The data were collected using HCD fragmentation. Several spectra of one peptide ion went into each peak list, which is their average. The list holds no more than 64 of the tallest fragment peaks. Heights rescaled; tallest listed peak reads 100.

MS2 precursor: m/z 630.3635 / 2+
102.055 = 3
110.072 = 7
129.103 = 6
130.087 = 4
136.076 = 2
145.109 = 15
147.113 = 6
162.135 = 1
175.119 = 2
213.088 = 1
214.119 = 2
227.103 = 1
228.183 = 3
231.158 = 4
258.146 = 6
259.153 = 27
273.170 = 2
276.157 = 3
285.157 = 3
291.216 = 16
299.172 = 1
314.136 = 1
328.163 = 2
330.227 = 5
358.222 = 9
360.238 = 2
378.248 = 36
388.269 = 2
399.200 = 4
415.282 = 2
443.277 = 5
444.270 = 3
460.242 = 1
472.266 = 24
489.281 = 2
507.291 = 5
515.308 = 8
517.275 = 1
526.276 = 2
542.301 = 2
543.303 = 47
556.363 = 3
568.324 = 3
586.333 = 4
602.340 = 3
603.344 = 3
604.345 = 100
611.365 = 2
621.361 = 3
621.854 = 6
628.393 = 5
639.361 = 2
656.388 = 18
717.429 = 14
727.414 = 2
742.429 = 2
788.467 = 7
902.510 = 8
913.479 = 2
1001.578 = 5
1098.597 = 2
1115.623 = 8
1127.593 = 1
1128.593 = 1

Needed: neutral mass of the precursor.
1258.712 Da. Working: subtract the proton mass 1.00728 from the m/z, then multiply by 2.

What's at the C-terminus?
The residue is lysine (K).

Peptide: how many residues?
9 residues in total.

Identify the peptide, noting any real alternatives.
[iTRAQ4plex]-NVNALPESK[iTRAQ4plex], probability 0.99

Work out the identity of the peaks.
- 291.216: y1
- 378.248: y2
- 507.291: y3
- 604.345: y4
- 717.429: y5
- 788.467: y6
- 902.510: y7
- 1001.578: y8
- 259.153: b1
- 358.222: b2
- 472.266: b3
- 543.303: b4
- 656.388: b5
- 360.238: y2-H2O
- 489.281: y3-H2O
- 586.333: y4-H2O
- 526.276: b4-NH3
- 639.361: b5-NH3
- 231.158: a1
- 330.227: a2
- 444.270: a3
- 515.308: a4
- 628.393: a5
- 621.361: precursor-H2O^2+
- 621.854: precursor-NH3^2+
- 214.119: int. VN
- 227.103: int. PE
- 285.157: int. VNA
- 299.172: int. NAL
- 314.136: int. PES
- 102.055: immonium E
- 145.109: cleaved tag

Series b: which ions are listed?
b1, b2, b3, b4 and b5.

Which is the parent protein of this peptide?
Small ribosomal subunit protein eS1 (RPS3A, O97313), residues 242 to 250.

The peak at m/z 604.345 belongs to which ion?
Ion: y4. m/z: 604.345. Corresponds to the last 4 residues (PESK), charge 1+.